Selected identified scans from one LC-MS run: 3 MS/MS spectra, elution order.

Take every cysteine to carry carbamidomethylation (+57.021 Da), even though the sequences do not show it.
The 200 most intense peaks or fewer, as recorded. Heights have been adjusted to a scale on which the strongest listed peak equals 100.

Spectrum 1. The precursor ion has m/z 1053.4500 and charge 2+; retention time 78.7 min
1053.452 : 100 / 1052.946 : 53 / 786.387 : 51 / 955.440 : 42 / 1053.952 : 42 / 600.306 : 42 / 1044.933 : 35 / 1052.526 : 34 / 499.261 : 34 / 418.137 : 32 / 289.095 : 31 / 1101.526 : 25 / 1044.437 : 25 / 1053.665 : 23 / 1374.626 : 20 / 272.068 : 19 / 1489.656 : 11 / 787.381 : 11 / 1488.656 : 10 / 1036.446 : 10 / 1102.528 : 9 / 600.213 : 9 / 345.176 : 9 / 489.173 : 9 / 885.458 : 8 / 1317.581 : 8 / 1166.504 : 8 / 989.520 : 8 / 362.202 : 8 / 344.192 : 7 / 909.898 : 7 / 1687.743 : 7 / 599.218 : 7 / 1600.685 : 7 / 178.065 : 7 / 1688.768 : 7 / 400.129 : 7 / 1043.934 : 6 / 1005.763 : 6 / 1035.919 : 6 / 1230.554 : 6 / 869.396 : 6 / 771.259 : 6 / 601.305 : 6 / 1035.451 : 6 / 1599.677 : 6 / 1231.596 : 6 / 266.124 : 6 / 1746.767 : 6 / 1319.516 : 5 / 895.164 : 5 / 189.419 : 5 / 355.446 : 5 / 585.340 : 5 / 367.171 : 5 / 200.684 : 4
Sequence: CQEAQNGSESEVWTHQSK with an M+1 precursor
Match confidence: 0.90
Next best: none found
Mods: only the fixed ones; Species: Homo sapiens; Measured neutral mass: 2104.885 Da (M+1 peak); Order not fixed by the main ion series: C1-Q2, S10-E11, Q16-K18
Fragment annotation: y3+ 362.202, y4+ 499.261, y5+ 600.306, y6+ 786.387, y7+ 885.458, y9+ 1101.526, y10+ 1230.554, y11+ 1317.581, y12+ 1374.626, y13+ 1488.656, y15+ 1687.743, b2+ 289.095, b3+ 418.137, b4+ 489.173, b12+ 1319.516, y3-H2O+ 344.192, y3-NH3+ 345.176, y14-NH3+ 1599.677, b2-NH3+ 272.068, b3-H2O+ 400.129, b5-H2O+ 599.218, b5-NH3+ 600.213, b7-NH3+ 771.259, parent-H2O++ 1043.934, parent-NH3++ 1044.437, parent++ 1052.946, internal-HQ 266.124, internal-THQ 367.171, y5+ isotope 601.305, parent-NH3++ isotope 1044.933, parent++ isotope 1053.452, parent++ 2nd isotope 1053.952, y9+ isotope 1102.528, y13+ isotope 1489.656, y14-NH3+ isotope 1600.685

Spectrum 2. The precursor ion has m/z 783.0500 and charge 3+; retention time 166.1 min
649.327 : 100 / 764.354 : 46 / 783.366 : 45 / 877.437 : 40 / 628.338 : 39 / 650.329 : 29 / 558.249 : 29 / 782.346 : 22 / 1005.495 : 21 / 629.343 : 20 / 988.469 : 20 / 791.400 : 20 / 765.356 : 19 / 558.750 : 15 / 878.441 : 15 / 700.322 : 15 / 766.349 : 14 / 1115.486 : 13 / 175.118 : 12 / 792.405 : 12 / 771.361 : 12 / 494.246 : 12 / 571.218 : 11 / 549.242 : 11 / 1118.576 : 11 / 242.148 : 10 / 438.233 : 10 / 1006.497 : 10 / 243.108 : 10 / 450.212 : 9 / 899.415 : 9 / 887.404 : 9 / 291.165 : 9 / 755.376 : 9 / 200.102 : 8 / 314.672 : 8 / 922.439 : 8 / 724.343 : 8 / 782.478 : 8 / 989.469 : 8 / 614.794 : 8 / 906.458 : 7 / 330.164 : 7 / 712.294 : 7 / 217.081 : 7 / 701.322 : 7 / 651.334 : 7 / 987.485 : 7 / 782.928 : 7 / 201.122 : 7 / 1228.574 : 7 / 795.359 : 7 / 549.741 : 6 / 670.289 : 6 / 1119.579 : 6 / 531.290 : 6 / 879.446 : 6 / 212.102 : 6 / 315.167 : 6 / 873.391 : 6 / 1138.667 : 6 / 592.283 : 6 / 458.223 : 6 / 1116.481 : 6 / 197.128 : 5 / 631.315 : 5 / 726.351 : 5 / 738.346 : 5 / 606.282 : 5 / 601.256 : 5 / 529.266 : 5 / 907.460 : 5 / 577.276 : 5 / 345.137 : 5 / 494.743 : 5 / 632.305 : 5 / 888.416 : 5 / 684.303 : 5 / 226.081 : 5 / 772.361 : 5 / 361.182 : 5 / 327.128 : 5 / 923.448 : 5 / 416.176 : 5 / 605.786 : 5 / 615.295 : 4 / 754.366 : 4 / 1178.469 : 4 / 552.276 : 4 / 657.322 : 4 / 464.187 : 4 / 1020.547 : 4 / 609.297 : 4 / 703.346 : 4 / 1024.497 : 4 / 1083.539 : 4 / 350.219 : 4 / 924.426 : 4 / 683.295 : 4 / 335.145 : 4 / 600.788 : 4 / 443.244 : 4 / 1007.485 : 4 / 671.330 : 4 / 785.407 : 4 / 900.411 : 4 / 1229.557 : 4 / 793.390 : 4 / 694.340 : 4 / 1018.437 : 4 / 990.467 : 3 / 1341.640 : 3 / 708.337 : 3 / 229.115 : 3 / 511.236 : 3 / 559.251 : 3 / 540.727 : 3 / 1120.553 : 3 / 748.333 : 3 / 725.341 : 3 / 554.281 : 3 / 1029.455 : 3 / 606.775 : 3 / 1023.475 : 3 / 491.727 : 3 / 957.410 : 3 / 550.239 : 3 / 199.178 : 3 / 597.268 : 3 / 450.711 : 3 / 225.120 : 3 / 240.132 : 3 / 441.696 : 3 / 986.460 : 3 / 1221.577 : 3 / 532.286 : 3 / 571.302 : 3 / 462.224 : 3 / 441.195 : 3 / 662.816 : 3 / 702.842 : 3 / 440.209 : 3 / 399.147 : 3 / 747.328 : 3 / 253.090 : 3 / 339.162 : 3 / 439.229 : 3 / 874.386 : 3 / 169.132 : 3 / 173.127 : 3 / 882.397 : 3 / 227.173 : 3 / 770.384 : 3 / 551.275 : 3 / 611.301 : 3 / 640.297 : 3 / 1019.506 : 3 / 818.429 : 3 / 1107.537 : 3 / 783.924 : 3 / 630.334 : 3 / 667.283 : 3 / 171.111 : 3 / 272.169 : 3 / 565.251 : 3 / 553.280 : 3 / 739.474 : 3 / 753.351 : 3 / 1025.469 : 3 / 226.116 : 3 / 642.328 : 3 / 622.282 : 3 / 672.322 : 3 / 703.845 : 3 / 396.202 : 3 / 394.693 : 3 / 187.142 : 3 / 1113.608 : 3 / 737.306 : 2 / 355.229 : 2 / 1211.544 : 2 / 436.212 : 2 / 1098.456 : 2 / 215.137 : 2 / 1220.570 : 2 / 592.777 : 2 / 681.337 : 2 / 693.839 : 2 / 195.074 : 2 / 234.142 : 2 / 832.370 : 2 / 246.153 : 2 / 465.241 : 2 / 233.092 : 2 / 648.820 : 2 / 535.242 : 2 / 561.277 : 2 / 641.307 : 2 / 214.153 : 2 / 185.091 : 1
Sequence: NQKDDVAQTDLLQIDPNFGSK with an M+1 precursor
Match confidence: 0.90
Next best: none found
Mods: none; Species: Homo sapiens; Measured neutral mass: 2346.128 Da (M+1 peak); Order not fixed by the main ion series: N1-Q2, T9-D10, S20-K21
Fragment annotation: y2+ 234.142, y3+ 291.165, y4+ 438.233, y5+ 552.276, y6+ 649.327, y7+ 764.354, y8+ 877.437, y9+ 1005.495, y10+ 1118.576, y18++ 988.469, b2+ 243.108, b5+ 601.256, b6+ 700.322, b7+ 771.361, b8+ 899.415, b8++ 450.212, b10+ 1115.486, b10++ 558.249, b11+ 1228.574, b11++ 614.794, b12++ 671.330, y5-NH3+ 535.242, y6-H2O+ 631.315, y6-NH3+ 632.305, y7-NH3+ 747.328, y9-H2O+ 987.485, y9-H2O++ 494.246, y10-NH3++ 551.275, y20-H2O++ 1107.537, b2-NH3+ 226.081, b6-NH3+ 683.295, b7-H2O+ 753.351, b8-NH3+ 882.397, b8-NH3++ 441.696, b9-H2O++ 491.727, b10-NH3+ 1098.456, b10-H2O++ 549.242, b11-NH3+ 1211.544, b11-H2O++ 605.786, b11-NH3++ 606.282, b12-NH3++ 662.816, b13-H2O++ 726.351, internal-VA 171.111, internal-LL-CO 199.178, internal-AQ 200.102, internal-DL-CO 201.122, internal-PN 212.102, internal-LQ-CO 214.153, internal-TD 217.081, internal-LL 227.173, internal-DL 229.115, internal-LQ 242.148, internal-DPN 327.128, internal-TDL 330.164, internal-QTD 345.137, internal-AQTD 416.176, internal-IDPN 440.209, internal-KDDV 458.223, b8++ isotope 450.711, y9-H2O++ isotope 494.743, b10-H2O++ isotope 549.741, b10-H2O++ 2nd isotope 550.239, y5+ isotope 553.280, b10++ isotope 558.750, b10++ 2nd isotope 559.251, b11++ isotope 615.295, y6+ isotope 650.329, y6+ 2nd isotope 651.334, b6-NH3+ isotope 684.303, b6+ isotope 701.322, y7-NH3+ isotope 748.333, y7+ isotope 765.356, b7+ isotope 772.361, y8+ isotope 878.441, y8+ 2nd isotope 879.446, b8+ isotope 900.411, y9+ isotope 1006.497, b10+ isotope 1116.481, y10+ isotope 1119.579

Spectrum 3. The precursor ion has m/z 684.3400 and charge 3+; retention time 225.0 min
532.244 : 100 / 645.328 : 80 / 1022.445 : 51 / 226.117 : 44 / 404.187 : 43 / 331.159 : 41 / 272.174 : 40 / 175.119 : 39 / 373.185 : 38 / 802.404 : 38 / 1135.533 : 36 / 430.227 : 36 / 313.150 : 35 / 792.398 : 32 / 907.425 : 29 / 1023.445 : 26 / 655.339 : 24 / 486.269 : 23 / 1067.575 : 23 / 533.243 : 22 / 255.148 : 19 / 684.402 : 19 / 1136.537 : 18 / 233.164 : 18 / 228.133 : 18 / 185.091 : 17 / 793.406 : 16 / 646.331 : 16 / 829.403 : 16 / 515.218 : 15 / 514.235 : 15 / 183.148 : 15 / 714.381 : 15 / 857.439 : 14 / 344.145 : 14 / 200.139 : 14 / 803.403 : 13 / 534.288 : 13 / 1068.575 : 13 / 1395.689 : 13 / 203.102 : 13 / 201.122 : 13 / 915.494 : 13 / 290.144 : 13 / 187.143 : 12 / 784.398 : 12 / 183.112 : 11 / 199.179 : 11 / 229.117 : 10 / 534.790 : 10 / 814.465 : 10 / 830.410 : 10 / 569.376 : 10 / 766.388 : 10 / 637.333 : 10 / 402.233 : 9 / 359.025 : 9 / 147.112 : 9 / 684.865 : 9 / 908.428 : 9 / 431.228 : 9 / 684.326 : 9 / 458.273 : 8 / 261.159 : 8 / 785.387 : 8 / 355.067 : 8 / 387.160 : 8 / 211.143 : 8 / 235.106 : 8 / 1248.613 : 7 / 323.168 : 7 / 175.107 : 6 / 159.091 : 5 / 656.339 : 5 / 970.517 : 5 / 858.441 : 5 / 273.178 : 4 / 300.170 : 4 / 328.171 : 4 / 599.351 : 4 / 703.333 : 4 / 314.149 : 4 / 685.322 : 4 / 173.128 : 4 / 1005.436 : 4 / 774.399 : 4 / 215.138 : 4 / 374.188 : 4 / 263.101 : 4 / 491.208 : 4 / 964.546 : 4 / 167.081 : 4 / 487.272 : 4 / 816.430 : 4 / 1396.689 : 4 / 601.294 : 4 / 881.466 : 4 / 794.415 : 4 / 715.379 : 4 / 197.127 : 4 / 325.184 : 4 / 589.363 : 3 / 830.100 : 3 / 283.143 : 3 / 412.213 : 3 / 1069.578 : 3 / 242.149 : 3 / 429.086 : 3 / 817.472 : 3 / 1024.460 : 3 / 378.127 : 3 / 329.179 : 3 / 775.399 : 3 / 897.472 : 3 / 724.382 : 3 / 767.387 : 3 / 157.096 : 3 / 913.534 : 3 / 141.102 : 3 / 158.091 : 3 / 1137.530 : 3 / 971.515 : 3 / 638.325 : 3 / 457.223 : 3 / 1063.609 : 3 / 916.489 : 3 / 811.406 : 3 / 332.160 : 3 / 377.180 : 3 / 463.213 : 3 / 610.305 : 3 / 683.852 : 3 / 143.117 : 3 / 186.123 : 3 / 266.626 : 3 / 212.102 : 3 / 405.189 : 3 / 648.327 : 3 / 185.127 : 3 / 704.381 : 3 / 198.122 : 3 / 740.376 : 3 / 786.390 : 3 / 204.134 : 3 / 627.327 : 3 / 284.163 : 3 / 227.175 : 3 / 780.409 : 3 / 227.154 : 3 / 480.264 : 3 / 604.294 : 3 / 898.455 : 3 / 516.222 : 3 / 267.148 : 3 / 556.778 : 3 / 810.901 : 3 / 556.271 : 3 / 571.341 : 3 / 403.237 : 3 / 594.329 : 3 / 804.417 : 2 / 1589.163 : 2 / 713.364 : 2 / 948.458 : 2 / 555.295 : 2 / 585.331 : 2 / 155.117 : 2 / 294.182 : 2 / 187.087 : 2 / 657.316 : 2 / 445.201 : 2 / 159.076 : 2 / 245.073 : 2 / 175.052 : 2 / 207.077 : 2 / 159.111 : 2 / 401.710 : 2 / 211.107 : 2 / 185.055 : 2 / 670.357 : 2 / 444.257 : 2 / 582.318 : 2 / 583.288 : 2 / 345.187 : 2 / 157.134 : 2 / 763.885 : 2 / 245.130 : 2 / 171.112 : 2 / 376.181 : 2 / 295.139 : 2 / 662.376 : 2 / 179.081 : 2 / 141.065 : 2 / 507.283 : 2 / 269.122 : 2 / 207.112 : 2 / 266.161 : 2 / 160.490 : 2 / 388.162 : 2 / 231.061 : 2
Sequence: TTQVPQFILDDFIQNDR with an M+1 precursor
Match confidence: 0.90
Next best: none found
Mods: none; Species: Homo sapiens; Measured neutral mass: 2049.998 Da (M+1 peak); Order not fixed by the main ion series: P5-Q6
Fragment annotation: y1+ 175.119, y2+ 290.144, y3+ 404.187, y4+ 532.244, y4++ 266.626, y5+ 645.328, y5++ 323.168, y6+ 792.398, y7+ 907.425, y8+ 1022.445, y9+ 1135.533, y10+ 1248.613, y11+ 1395.689, y13++ 810.901, b2+ 203.102, b3+ 331.159, b4+ 430.227, b6+ 655.339, b7+ 802.404, b8+ 915.494, y1-NH3+ 158.091, y3-NH3+ 387.160, y4-H2O+ 514.235, y4-NH3+ 515.218, b2-H2O+ 185.091, b3-H2O+ 313.150, b4-H2O+ 412.213, b6-H2O+ 637.333, b7-H2O+ 784.398, b8-H2O+ 897.472, b8-NH3+ 898.455, a2+ 175.107, a4+ 402.233, internal-VP 197.127, internal-PQ-CO 198.122, internal-IL-CO 199.179, internal-QV-CO 200.139, internal-LD-CO 201.122, internal-PQ 226.117, internal-IL 227.175, internal-QV 228.133, internal-LD 229.117, internal-DD 231.061, internal-FI-CO 233.164, internal-DF-CO 235.106, internal-IQ 242.149, internal-FI 261.159, internal-DF 263.101, internal-QVP 325.184, internal-TQV 329.179, internal-LDD 344.145, internal-PQF 373.185, internal-DDF 378.127, internal-ILDD 457.223, internal-PQFI 486.269, internal-LDDF 491.208, internal-PQFIL 599.351, internal-PQFILD 714.381, b3+ isotope 332.160, internal-PQF isotope 374.188, y3-NH3+ isotope 388.162, a4+ isotope 403.237, y3+ isotope 405.189, b4+ isotope 431.228, internal-PQFI isotope 487.272, y4-NH3+ isotope 516.222, y4+ isotope 533.243, y5+ isotope 646.331, b6+ isotope 656.339, internal-PQFILD isotope 715.379, y6+ isotope 793.406, y6+ 2nd isotope 794.415, b7+ isotope 803.403, y13++ isotope 811.406, y7+ isotope 908.428, b8+ isotope 916.489, y8+ isotope 1023.445, y9+ isotope 1136.537, y11+ isotope 1396.689

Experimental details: Taxonomy: Homo sapiens. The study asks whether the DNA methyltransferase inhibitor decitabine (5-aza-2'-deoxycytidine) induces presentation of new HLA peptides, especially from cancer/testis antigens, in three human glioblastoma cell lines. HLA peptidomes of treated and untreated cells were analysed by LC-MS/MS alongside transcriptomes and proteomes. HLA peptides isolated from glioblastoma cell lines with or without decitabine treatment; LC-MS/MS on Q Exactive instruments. Experimental condition: material: glioblastoma cell line cells. MS2 fragmentation method: HCD.